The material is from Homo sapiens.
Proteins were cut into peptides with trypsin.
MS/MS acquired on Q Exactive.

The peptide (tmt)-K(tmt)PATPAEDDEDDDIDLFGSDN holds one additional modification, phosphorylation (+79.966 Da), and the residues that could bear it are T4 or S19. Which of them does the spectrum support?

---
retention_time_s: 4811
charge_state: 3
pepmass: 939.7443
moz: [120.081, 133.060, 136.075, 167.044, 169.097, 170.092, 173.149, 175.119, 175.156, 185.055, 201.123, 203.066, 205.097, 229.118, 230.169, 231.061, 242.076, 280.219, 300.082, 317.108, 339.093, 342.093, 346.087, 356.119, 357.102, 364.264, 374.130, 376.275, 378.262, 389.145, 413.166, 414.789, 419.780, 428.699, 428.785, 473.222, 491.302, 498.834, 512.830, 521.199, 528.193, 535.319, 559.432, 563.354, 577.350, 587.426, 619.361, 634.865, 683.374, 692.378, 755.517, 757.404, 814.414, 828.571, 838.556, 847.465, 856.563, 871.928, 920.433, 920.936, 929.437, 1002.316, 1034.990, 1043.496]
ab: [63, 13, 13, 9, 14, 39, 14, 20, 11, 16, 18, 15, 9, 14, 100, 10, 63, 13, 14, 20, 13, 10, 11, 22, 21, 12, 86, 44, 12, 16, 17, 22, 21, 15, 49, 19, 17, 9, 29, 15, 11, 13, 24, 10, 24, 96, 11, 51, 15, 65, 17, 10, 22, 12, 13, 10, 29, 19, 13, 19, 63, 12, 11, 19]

Agreement with b(8)++ at 634.865, b(9)++ at 692.378 and b(13)++ at 929.437 is found for S19 but not for T4. The modification is placed on S19, which gives (tmt)-K(tmt)PATPAEDDEDDDIDLFGS(ph)DN.

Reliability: 0.99
Fragment annotation: 120.081 F immonium | 133.060 y(1) | 169.097 internal PA | 201.123 internal DI-CO | 205.097 internal FG | 229.118 internal DI | 230.169 whole tag | 231.061 y(2)-NH3 | 317.108 y(3)-H3PO4 | 346.087 internal DDD | 374.130 y(4)-H3PO4 | 378.262 b(3)++ | 413.166 internal PAED | 419.780 b(4)-H2O++ | 428.785 b(4)++ | 512.830 b(6)++ | 521.199 y(5)-H3PO4 | 528.193 internal PAEDD | 559.432 a(1) | 577.350 b(7)++ | 587.426 b(1) | 634.865 b(8)++ | 683.374 b(9)-H2O++ | 692.378 b(9)++ | 755.517 b(3) | 814.414 b(11)++ | 828.571 a(4) | 838.556 b(4)-H2O | 856.563 b(4) | 871.928 b(12)++ | 920.433 b(13)-H2O++ | 920.936 b(13)-H2O++ M+1 | 929.437 b(13)++ | 1034.990 b(15)-NH3++ | 1043.496 b(15)++